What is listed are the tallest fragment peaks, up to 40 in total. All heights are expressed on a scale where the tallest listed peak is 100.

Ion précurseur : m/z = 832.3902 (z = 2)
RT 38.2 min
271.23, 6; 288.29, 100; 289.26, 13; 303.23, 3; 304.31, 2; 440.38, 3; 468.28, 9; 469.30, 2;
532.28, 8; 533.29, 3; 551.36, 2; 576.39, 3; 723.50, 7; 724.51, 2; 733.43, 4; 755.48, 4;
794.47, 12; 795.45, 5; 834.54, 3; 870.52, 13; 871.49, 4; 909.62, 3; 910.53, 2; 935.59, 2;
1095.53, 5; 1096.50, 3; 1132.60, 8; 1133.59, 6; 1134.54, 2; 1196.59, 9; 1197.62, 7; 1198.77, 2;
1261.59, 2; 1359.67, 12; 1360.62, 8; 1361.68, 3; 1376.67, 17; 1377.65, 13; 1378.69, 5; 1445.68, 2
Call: (itraq8)-YTGEDFDEDLR
Posterior probability: 99%
Modifications: an iTRAQ 8-plex tag on the N-terminus
Precursor mass error: -1.3 ppm
Explained intensity: 83%
Backbone bonds with an ion: 7 of 10
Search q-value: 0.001
Measured neutral mass: 1662.766 Da
Order not shown by the fragments: G3-E4, F6-D7, L10-R11
Peak annotations: {"y2": 288.29, "y4": 532.28, "y6": 794.47, "y7": 909.62, "y9": 1095.53, "y10": 1196.59, "b1": 468.28, "b4": 755.48, "b5": 870.52, "b7": 1132.60, "b8": 1261.59, "b9": 1376.67, "y2-NH3": 271.23, "b2-H2O": 551.36, "b9-NH3": 1359.67, "a1": 440.38, "b1 13C": 469.30, "y4 13C": 533.29, "y6 13C": 795.45, "b5 13C": 871.49, "y7 13C": 910.53, "y9 13C": 1096.50, "b7 13C": 1133.59, "y10 13C": 1197.62, "b9-NH3 13C": 1360.62, "b9 13C": 1377.65}

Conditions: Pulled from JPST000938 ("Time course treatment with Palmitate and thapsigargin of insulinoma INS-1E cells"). Biological source: Rattus rattus. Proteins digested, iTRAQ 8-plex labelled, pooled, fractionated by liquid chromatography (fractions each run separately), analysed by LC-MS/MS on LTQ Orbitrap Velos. The sample: material: INS-1E insulinoma cells; strain: INS-1E. The proteins had been digested by trypsin. Fragmentation was carried out by CID, with LTQ Orbitrap Velos as the instrument. Fragment masses are of low resolution, good to about 0.5 m/z.